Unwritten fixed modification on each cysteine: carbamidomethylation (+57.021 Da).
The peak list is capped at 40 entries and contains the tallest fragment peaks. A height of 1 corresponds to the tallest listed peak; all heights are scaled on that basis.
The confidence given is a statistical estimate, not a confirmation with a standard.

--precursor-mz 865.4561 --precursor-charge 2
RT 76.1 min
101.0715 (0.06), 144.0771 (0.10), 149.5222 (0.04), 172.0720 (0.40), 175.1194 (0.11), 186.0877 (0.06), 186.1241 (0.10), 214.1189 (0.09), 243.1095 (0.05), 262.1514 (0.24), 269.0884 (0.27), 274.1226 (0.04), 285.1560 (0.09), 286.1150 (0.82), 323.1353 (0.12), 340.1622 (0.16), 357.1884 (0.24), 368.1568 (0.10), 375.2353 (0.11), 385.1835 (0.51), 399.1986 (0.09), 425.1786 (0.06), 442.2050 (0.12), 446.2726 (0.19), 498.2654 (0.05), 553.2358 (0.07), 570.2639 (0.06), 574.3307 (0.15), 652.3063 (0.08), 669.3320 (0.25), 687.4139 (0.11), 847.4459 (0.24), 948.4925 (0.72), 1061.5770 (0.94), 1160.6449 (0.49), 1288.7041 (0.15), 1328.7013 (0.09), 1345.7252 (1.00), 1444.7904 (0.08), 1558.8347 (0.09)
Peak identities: 175.1194 is y1 +R; 262.1514 is y2 +S; 375.2353 is y3 +L; 446.2726 is y4 +A; 574.3307 is y5 +Q; 687.4139 is y6 +L; 847.4459 is y7 +C; 948.4925 is y8 +T; 1061.5770 is y9 +I; 1160.6449 is y10 +V; 1288.7041 is y11 +Q; 1345.7252 is y12 +G; 1444.7904 is y13 +V; 1558.8347 is y14 +N; 172.0720 is b1 +[Carbamyl]-Q; 286.1150 is b2 +N; 385.1835 is b3 +V; 442.2050 is b4 +G; 570.2639 is b5 +Q; 669.3320 is b6 +V; 1328.7013 is y12-NH3; 269.0884 is b2-NH3; 368.1568 is b3-NH3; 425.1786 is b4-NH3; 553.2358 is b5-NH3; 652.3063 is b6-NH3; 144.0771 is a1; 357.1884 is a3; 186.0877 is GQ internal; 186.1241 is NV-CO internal; 214.1189 is NV internal; 274.1226 is CL internal; 285.1560 is VGQ internal; 399.1986 is NVGQ internal; 101.0715 is imm Q
Candidates:
1) [Carbamyl]-QNVGQVITCLQALSR | 85%
2) another sequence or form | 15%
Mods: carbamylation on the N-terminus; Elemental formula: C71H124N24O24S; Theoretical neutral mass: 1728.8941 Da; Precursor mass error: +2.0 ppm; Cleavages seen: 14 of 14; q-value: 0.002; Observed mass: 1728.898 Da

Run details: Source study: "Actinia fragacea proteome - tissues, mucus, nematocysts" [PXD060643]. In terms of species, the sample is from Actinia fragacea. Experimental condition: extract: SDT buffer protein extract, trypsin digest. Protease used: trypsin. Data were collected with HCD fragmentation on Q Exactive HF.